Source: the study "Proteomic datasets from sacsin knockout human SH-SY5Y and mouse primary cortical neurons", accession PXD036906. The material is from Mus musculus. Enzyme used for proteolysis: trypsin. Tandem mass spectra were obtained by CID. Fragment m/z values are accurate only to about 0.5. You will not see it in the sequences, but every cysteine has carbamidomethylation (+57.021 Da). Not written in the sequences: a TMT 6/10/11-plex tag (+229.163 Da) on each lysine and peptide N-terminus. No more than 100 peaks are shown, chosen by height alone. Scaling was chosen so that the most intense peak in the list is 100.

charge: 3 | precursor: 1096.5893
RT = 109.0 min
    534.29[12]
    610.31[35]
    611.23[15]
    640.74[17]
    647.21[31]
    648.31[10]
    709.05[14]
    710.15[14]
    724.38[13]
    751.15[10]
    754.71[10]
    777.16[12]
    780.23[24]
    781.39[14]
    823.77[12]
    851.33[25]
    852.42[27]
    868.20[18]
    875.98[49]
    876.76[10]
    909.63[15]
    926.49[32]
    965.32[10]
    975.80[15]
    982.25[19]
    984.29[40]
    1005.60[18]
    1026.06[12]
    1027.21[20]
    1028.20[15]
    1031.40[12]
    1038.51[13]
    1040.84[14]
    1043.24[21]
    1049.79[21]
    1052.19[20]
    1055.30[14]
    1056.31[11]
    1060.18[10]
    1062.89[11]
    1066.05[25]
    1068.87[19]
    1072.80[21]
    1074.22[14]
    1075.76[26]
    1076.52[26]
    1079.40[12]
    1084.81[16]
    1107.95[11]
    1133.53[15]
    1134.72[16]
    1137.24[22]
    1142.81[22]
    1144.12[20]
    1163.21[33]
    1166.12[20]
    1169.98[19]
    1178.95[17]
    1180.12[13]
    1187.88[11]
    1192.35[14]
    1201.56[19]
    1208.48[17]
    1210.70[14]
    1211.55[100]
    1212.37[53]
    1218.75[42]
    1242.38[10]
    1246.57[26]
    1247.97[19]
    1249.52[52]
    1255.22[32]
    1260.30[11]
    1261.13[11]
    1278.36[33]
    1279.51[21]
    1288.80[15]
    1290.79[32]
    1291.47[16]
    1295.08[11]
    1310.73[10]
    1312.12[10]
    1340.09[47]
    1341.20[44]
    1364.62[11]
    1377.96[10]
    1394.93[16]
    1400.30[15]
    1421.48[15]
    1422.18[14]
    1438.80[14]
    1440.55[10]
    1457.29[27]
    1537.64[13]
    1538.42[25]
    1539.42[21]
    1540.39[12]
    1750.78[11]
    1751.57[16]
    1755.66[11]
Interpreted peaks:
y3: 610.31
y5: 780.23
y6: 851.33
y13^2: 777.16
y15: 1750.78
y15^2: 875.98
y17^2: 1005.60
y21^2: 1210.70
b4: 724.38
b7: 965.32
b10: 1278.36
b12: 1537.64
b21^2: 1218.75
b24^2: 1340.09
y11-NH3: 1364.62
b6 or b14^2: 868.20
y3 iso1: 611.23
b10 iso1: 1279.51
Proposed peptide: FISFGSPVDVCVPTGNFGNVLAAVYAK 0.90
PTMs: only the fixed ones
Mass error: -0.2 ppm
Explained intensity: 21%
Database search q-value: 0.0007
Protein match: Threonine synthase-like 1 (Thnsl1, Q8BH55)
Position in protein: 495-521
Organism: Mus musculus
Neutral mass: 3286.746 Da